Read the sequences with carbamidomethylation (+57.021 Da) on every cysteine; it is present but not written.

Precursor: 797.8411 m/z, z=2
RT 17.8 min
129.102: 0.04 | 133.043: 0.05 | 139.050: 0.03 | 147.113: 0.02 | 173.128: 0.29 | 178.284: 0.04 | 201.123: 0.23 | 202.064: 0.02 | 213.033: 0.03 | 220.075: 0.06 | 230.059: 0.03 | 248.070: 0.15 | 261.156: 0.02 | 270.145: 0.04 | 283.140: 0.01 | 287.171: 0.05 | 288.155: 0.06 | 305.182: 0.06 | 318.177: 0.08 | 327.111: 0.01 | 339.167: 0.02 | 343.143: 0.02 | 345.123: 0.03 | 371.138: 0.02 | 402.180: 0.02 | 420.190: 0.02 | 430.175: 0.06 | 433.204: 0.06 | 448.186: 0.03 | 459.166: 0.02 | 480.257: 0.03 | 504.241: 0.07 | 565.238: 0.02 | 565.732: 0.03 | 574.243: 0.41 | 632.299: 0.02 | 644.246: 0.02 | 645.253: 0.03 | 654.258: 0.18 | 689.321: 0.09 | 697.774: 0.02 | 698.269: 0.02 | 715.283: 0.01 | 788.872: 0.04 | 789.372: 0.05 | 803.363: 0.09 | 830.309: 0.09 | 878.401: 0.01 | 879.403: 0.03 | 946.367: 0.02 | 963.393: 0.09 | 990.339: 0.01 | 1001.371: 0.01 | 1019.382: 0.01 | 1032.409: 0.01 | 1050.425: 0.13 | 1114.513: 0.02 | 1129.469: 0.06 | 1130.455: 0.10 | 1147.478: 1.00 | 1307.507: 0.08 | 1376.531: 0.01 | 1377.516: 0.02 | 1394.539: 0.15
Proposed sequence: SISCPSCNGQADGNK (90%)
Mods: only the fixed ones
Formula: C60H99N21O26S2
Calculated monoisotopic mass: 1593.6512 Da
From protein: Teneurin-3 (TENM3, Q9P273)
Order not shown by the fragments: S1-I2
Annotated peaks: y1-H2O at 129.102; imm C(cam) at 133.043; y1 at 147.113; a2 at 173.128; b2 at 201.123; int SC-CO at 220.075; int SC-H2O at 230.059; int SC at 248.070; y2 at 261.156; b3-H2O at 270.145; b3 at 288.155; y3 at 318.177; int SCP-H2O at 327.111; int SCP at 345.123; a4 at 420.190; b4-H2O at 430.175; y4 at 433.204; b4 at 448.186; int PSCN at 459.166; y5 at 504.241; y11-H2O^2+ at 565.238; y11-NH3^2+ at 565.732; y11^2+ at 574.243; y6 at 632.299; int PSCNGQ at 644.246; y12-H2O^2+ at 645.253; y12^2+ at 654.258; y7 at 689.321; y13^2+ at 697.774; y8 at 803.363; y9-NH3 at 946.367; y9 at 963.393; y10-H2O at 1032.409; y10 at 1050.425; y11-H2O at 1129.469; y11-NH3 at 1130.455; y11 at 1147.478; y12 at 1307.507; y13-H2O at 1376.531; y13-NH3 at 1377.516; y13 at 1394.539

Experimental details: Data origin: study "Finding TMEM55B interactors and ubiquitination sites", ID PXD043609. Sample from Homo sapiens. Recorded for this sample: strain: U2OS; material: cells; genotype: overexpression of TMEM55B-GFP; extract: GFP immunoprecipitation, gel bands. Proteolytic enzyme: trypsin. The spectra come from Orbitrap Fusion Lumos, and fragmentation was by HCD.